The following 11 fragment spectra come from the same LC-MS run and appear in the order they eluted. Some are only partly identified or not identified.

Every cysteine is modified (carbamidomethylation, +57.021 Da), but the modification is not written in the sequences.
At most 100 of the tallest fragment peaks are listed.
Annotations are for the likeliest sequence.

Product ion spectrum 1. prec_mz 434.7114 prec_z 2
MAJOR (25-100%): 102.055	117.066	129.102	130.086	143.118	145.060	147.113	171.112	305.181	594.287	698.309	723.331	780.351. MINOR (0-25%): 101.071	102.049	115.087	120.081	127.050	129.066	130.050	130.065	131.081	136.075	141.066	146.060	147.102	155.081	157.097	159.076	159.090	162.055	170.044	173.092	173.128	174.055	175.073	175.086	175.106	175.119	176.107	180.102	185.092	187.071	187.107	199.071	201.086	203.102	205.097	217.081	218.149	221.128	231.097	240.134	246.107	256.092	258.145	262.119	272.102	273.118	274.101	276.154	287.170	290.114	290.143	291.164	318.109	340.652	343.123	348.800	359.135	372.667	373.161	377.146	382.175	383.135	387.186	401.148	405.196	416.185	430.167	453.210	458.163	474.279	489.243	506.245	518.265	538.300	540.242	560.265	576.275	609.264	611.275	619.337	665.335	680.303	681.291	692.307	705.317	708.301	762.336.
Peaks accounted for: 175.12 = y1+ +R, 290.14 = y2+ +D, 453.21 = y3+ +Y, 540.24 = y4+ +S, 611.28 = y5+ +A, 698.31 = y6+ +S, 171.11 = b2+ +AV, 258.15 = b3+ +S, 273.12 = y2-NH3+, 680.30 = y6-H2O+, 681.29 = y6-NH3+, 340.65 = y6-H2O++, 780.35 = y7-NH3+, 240.13 = b3-H2O+, 143.12 = a2+, 246.11 = SAS internal, 136.08 = Imm-Y
Best candidate: AVSASYDR
Confidence: probable
Other possibilities: n/a
Error: -0.5 ppm; Backbone bonds with an ion: 6 of 7; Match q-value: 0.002

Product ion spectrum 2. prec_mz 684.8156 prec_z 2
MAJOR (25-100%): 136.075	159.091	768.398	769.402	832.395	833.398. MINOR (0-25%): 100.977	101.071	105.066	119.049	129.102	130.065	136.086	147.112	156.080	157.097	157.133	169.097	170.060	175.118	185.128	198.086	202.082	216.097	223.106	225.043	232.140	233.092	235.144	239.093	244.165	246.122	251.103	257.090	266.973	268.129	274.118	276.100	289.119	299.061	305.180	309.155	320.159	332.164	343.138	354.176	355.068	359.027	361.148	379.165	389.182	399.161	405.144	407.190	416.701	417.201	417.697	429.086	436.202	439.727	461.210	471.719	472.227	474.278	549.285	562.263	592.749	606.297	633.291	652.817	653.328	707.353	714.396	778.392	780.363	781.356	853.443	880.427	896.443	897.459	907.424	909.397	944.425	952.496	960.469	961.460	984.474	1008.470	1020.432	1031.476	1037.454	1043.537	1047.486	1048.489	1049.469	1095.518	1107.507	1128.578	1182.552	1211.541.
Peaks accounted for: 147.11 = y1+ +K, 436.20 = y4+ +SSD, 549.29 = y5+ +I, 707.35 = y7+ +GT, 354.18 = y7++, 778.39 = y8+ +A, 907.42 = y9+ +E, 1008.47 = y10+ +T, 1095.52 = y11+ +S, 1182.55 = y12+ +S, 274.12 = b2+ +WS, 361.15 = b3+ +S, 129.10 = y1-H2O+, 343.14 = b3-H2O+, 246.12 = a2+, 159.09 = Imm-W
Best candidate: WSSTEAGTISSDK
Confidence: secure
Other possibilities: n/a
Error: -2.8 ppm; Backbone bonds with an ion: 9 of 12; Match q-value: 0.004
Looks chimeric with: GVYSQPENIM[Oxidation]GR/2 at m/z 683.82, with 157.10 = b2+, 175.12 = y1+, 232.14 = y2+, 320.16 = b3+, 407.19 = b4+, 606.30 = y5+, 832.40 = y7+, 1047.49 = y9+

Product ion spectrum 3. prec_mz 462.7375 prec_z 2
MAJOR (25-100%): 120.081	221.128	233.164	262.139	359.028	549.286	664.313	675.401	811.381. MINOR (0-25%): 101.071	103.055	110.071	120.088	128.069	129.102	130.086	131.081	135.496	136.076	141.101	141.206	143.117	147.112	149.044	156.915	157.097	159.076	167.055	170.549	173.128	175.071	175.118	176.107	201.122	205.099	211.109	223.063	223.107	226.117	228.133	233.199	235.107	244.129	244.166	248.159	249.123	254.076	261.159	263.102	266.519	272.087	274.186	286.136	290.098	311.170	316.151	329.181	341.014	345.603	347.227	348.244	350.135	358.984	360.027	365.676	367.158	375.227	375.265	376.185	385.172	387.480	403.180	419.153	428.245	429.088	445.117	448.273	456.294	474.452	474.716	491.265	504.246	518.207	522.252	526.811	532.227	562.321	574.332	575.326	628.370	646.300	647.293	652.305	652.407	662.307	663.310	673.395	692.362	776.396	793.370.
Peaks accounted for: 147.11 = y1+ +K, 262.14 = y2+ +D, 375.23 = y3+ +L, 549.29 = y5+ +SS, 664.31 = y6+ +D, 811.38 = y7+ +F, 261.16 = b2+ +IF, 376.19 = b3+ +D, 129.10 = y1-H2O+, 130.09 = y1-NH3+, 244.13 = y2-H2O+, 646.30 = y6-H2O+, 647.29 = y6-NH3+, 793.37 = y7-H2O+, 233.16 = a2+, 173.13 = SL-CO internal, 175.07 = SS internal, 201.12 = SL internal, 235.11 = FD-CO internal, 263.10 = FD internal, 272.09 = DSS-H2O internal, 290.10 = DSS internal, 316.15 = SLD internal, 350.14 = FDS internal, 403.18 = DSSL internal, 120.08 = Imm-F
Best candidate: IFDSSLDK
Confidence: probable
Other possibilities: n/a
Error: +0.5 ppm; Backbone bonds with an ion: 6 of 7; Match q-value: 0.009
Looks chimeric with: TFINTVTK/2 at m/z 462.26, with 248.16 = y2+, 249.12 = b2+, 347.23 = y3+, 448.27 = y4+, 562.32 = y5+, 675.40 = y6+

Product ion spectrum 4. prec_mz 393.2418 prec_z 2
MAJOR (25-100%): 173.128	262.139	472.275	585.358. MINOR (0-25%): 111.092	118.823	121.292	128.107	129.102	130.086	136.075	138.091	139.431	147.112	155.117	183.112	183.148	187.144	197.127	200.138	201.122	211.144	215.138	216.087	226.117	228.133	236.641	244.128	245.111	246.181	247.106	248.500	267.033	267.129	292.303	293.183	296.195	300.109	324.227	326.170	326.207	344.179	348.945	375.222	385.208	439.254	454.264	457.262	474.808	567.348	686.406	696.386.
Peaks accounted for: 147.11 = y1+ +K, 262.14 = y2+ +D, 375.22 = y3+ +I, 472.28 = y4+ +P, 236.64 = y4++, 585.36 = y5+ +I, 293.18 = y5++, 686.41 = y6+ +T, 201.12 = b2+ +VT, 129.10 = y1-H2O+, 130.09 = y1-NH3+, 244.13 = y2-H2O+, 245.11 = y2-NH3+, 454.26 = y4-H2O+, 567.35 = y5-H2O+, 183.11 = b2-H2O+, 296.20 = b3-H2O+, 173.13 = a2+, 183.15 = IP-CO internal, 187.14 = TI-CO internal, 197.13 = TI-H2O internal, 211.14 = IP internal, 215.14 = TI internal, 324.23 = IPI internal, 326.17 = PID internal, 439.25 = IPID internal
Best candidate: VTIPIDK
Confidence: secure
Other possibilities: n/a
Error: -0.5 ppm; Backbone bonds with an ion: 6 of 6; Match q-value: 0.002

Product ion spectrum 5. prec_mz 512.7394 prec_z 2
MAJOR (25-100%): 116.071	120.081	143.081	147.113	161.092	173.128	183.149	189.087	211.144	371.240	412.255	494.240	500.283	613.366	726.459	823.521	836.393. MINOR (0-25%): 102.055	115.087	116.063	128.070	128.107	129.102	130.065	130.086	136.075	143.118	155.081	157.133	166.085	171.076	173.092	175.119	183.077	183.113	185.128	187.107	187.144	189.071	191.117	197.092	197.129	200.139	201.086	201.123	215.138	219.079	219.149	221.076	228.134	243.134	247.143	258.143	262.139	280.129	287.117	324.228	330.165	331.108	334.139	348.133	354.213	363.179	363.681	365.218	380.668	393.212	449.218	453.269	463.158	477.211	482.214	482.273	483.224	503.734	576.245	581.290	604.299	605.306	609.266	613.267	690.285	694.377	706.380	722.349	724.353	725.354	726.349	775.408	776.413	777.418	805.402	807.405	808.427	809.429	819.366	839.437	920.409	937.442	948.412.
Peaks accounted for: no assignments
Best candidate: no confident match

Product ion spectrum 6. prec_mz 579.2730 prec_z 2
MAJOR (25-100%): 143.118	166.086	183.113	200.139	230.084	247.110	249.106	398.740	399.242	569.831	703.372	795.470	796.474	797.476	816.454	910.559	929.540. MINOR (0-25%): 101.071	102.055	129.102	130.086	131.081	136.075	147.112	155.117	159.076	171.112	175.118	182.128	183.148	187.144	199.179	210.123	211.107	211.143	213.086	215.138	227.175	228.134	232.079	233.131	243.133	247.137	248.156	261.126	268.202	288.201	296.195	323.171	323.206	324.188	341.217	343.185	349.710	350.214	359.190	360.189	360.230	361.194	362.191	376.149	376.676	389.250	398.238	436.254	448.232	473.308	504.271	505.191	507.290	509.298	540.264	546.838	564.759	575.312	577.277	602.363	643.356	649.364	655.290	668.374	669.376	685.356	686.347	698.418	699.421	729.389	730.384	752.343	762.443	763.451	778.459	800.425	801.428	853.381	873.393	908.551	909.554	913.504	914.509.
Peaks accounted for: no assignments
Best candidate: unassigned

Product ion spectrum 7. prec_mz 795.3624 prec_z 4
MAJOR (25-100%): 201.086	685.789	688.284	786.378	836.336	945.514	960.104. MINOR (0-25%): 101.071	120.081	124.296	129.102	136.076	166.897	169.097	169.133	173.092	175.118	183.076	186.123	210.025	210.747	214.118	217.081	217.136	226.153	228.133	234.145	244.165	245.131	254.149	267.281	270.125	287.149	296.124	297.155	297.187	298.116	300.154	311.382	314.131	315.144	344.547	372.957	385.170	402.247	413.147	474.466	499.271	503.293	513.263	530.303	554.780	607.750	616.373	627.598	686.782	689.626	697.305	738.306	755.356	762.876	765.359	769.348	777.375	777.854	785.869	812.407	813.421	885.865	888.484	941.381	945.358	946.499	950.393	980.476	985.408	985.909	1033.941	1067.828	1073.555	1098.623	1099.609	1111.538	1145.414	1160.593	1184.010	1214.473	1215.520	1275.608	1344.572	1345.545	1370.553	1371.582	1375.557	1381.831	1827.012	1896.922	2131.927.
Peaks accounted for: no assignments
Best candidate: unknown

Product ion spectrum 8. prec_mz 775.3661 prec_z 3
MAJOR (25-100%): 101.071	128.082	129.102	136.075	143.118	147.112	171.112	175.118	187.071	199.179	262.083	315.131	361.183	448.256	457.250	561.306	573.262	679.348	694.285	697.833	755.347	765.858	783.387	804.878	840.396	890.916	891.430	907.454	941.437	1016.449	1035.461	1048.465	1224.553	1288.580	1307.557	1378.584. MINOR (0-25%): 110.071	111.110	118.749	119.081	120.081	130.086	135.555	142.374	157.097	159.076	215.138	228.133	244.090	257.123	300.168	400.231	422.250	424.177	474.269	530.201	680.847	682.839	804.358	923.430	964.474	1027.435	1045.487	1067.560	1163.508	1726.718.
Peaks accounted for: 175.12 = y1+ +R, 361.18 = y3+ +AD, 573.26 = y5+ +PD, 1016.45 = y9+, 1224.55 = y11+ +AH, 697.83 = y13++ +GI, 755.35 = y14++ +D, 804.88 = y15++ +V, 840.40 = y16++ +A, 890.92 = y17++ +T, 941.44 = y18++ +T, 187.07 = b2+ +AD, 315.13 = b3+ +Q, 159.08 = a2+, 101.07 = Imm-Q, 110.07 = Imm-H
Best candidate: ADQQTTAVDGIAHSENLPDADR
Confidence: secure
Other possibilities: n/a
Error: +3.8 ppm; Backbone bonds with an ion: 13 of 21; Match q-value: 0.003

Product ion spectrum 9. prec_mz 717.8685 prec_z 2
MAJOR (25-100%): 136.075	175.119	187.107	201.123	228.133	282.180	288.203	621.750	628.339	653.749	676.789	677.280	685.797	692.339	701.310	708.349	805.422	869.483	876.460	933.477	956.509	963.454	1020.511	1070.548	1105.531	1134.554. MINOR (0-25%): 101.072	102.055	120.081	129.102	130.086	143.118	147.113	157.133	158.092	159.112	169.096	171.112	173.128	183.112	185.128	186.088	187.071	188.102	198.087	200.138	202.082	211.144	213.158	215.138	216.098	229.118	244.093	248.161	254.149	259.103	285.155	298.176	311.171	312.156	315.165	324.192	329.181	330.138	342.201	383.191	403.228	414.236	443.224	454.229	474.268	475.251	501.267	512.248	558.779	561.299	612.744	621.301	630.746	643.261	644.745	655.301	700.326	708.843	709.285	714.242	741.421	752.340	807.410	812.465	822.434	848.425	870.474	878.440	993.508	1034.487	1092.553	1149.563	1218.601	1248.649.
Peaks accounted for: no assignments
Best candidate: unknown

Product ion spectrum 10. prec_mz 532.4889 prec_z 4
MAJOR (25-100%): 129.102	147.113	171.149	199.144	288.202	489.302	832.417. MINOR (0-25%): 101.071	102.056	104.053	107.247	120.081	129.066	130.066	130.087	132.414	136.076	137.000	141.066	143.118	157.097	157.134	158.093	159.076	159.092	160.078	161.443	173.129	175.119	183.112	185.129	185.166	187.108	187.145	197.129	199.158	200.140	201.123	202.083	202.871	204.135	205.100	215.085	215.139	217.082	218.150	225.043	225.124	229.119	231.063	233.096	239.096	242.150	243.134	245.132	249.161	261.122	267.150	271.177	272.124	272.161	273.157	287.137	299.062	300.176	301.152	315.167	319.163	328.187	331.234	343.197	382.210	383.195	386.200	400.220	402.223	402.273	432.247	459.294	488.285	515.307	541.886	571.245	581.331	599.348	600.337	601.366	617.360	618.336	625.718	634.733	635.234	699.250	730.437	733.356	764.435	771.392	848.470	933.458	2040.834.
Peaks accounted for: no assignments
Best candidate: no confident match

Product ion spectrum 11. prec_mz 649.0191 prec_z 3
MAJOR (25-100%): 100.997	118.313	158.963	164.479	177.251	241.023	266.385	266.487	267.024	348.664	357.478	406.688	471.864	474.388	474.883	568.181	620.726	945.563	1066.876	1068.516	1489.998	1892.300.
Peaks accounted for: no assignments
Best candidate: no confident match

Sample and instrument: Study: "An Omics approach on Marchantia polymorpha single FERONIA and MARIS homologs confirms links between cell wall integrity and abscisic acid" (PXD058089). The sample material stems from Marchantia polymorpha. Protein cleavage by trypsin. Instrument: Q Exactive Plus; fragmentation: HCD.